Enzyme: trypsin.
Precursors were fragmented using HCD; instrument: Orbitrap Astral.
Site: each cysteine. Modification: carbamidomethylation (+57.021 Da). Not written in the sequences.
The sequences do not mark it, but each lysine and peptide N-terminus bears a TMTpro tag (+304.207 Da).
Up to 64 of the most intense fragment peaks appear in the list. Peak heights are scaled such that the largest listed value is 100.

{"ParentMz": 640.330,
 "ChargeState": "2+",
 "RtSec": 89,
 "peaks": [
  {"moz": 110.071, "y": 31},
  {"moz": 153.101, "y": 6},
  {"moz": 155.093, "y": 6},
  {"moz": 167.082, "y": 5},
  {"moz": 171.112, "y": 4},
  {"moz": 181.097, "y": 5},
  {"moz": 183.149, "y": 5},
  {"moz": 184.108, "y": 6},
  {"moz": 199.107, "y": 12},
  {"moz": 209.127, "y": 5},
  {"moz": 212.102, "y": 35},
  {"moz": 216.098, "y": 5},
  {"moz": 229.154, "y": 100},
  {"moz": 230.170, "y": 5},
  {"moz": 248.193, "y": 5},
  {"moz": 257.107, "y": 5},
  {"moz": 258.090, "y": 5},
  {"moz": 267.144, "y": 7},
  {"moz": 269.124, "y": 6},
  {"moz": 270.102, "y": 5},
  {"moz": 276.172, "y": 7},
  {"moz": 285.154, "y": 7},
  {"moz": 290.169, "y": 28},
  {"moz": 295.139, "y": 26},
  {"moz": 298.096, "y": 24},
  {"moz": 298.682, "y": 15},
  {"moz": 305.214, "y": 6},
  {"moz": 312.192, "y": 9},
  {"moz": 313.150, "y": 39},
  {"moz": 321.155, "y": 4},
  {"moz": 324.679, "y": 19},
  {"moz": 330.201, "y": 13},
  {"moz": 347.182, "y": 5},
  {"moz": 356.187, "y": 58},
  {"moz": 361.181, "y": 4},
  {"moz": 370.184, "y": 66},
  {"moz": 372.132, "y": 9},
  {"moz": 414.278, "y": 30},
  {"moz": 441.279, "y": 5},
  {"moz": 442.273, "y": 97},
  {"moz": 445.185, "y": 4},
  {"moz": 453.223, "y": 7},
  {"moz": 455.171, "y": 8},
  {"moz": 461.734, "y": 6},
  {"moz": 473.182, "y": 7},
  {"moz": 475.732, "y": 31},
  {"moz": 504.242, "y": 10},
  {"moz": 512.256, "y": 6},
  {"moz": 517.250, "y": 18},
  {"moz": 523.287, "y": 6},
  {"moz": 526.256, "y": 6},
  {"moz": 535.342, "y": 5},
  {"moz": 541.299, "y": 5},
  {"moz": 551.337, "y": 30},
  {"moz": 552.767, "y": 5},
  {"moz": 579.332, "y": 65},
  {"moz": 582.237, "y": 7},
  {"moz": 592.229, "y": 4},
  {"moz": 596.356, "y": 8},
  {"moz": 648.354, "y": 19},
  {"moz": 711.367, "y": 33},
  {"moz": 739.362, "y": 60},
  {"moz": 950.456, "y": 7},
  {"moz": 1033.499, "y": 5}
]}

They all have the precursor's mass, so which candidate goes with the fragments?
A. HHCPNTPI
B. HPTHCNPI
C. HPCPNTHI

A = HHCPNTPI. Matching the b and y ions to the spectrum gives 9 for A, 3 for B and 1 for C.

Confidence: strong
Assignments: 229.154 y2+, 442.273 b1+, 579.332 b2+, 739.362 b3+, 313.150 int PNT, 212.102 int PN, 711.367 a3+, 110.071 imm. H, 475.732 b5++, 551.337 a2+, 414.278 a1+, 295.139 int PNT-H2O, 298.096 int HC, 517.250 b6-H2O++, 330.201 y3+, 199.107 int TP, 312.192 y3-H2O+, 372.132 int CPN, 950.456 b5+, 473.182 int CPNT, 305.214 intact tag, 184.108 int PN-CO, 526.256 b6++, 523.287 y5-H2O+, 1033.499 b6-H2O+, 258.090 int CP, 216.098 int NT, 181.097 int TP-H2O, 541.299 y5+, 270.102 int HC-CO, 171.112 int TP-CO